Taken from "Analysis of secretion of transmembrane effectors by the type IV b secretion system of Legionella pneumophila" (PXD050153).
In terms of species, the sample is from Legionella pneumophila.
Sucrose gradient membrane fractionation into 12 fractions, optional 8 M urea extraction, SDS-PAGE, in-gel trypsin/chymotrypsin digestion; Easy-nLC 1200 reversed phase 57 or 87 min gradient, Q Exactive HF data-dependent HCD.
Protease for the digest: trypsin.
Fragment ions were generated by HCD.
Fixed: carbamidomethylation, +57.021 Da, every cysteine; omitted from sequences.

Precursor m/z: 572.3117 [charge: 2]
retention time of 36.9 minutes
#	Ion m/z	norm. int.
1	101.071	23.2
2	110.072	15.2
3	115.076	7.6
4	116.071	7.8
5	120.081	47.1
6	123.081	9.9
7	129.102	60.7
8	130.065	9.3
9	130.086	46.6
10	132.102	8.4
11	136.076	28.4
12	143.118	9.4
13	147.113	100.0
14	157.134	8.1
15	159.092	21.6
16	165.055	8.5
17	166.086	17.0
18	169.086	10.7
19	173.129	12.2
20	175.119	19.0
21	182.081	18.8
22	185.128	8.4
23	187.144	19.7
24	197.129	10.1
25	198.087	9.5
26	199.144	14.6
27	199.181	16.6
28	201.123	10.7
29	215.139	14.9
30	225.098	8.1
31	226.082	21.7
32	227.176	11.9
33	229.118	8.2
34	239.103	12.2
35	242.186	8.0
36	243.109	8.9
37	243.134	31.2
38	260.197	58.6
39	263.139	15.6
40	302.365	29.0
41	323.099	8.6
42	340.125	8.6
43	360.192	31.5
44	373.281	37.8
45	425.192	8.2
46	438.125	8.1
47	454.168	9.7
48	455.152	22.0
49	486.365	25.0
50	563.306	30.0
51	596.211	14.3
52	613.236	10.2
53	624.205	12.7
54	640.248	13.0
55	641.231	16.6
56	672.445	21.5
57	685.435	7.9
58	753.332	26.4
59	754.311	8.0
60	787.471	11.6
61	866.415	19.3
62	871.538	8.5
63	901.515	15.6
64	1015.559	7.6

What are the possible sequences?
QNNDWLLLK - confident

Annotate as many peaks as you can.
147.113 is y1+ | 260.197 is y2+ | 373.281 is y3+ | 486.365 is y4+ | 672.445 is y5+ | 787.471 is y6+ | 901.515 is y7+ | 1015.559 is y8+ | 243.109 is b2+ | 129.102 is y1-H2O+ | 130.086 is y1-NH3+ | 242.186 is y2-H2O+ | 225.098 is b2-H2O+ | 226.082 is b2-NH3+ | 340.125 is b3-NH3+ | 454.168 is b4-H2O+ | 455.152 is b4-NH3+ | 640.248 is b5-H2O+ | 641.231 is b5-NH3+ | 753.332 is b6-H2O+ | 754.311 is b6-NH3+ | 866.415 is b7-H2O+ | 101.071 is a1+ | 563.306 is precursor-H2O++ | 199.181 is int(LL-CO) | 227.176 is int(LL) | 159.092 is immonium W

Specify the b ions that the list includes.
b2.

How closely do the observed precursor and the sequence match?
Error in ppm: +0.4 (calculated m/z 572.3115).

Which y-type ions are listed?
y1, y2, y3, y4, y5, y6, y7 and y8.